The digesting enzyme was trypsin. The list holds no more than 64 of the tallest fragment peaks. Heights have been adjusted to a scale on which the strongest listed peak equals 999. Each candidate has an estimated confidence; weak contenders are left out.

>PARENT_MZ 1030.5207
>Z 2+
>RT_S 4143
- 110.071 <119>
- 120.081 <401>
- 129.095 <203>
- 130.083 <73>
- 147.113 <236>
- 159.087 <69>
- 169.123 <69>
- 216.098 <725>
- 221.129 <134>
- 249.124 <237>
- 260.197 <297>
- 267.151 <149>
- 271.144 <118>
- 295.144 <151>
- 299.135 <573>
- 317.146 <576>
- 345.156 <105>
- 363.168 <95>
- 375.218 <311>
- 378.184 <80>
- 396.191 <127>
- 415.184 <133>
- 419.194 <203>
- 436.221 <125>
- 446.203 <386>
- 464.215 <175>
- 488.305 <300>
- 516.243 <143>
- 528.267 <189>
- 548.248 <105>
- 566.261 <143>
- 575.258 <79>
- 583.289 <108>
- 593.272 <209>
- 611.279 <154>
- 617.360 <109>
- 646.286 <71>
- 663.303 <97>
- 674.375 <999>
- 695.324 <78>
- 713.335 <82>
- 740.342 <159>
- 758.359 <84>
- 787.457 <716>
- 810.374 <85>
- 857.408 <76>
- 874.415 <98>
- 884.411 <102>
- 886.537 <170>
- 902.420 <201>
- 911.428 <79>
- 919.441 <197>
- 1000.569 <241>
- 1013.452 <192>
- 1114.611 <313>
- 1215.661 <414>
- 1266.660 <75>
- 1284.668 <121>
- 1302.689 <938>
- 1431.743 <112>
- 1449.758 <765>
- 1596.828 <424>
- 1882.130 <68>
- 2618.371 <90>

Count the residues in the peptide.
A total of 18 residues.

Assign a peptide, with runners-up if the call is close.
TNTFFFSTNNVIGEIDIK, probability 0.99

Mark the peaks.
147.113 y1 | 260.197 y2 | 488.305 y4 | 674.375 y6 | 787.457 y7 | 1000.569 y9 | 1114.611 y10 | 1215.661 y11 | 1302.689 y12 | 1449.758 y13 | 1596.828 y14 | 216.098 b2 | 317.146 b3 | 464.215 b4 | 611.279 b5 | 758.359 b6 | 1431.743 y13-18 | 299.135 b3-18 | 446.203 b4-18 | 593.272 b5-18 | 740.342 b6-18 | 436.221 a4 | 583.289 a5 | 221.129 int TF-28 | 249.124 int TF | 267.151 int FF-28 | 295.144 int FF | 345.156 int NTF-18 | 363.168 int NTF | 378.184 int TFF-18 | 396.191 int TFF | 415.184 int GEID | 120.081 imm(F)

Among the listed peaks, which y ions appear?
y1, y2, y4, y6, y7, y9, y10, y11, y12, y13 and y14.

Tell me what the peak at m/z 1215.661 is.
The peak at m/z 1215.661 is y11: the last 11 residues (TNNVIGEIDIK), charge 1+.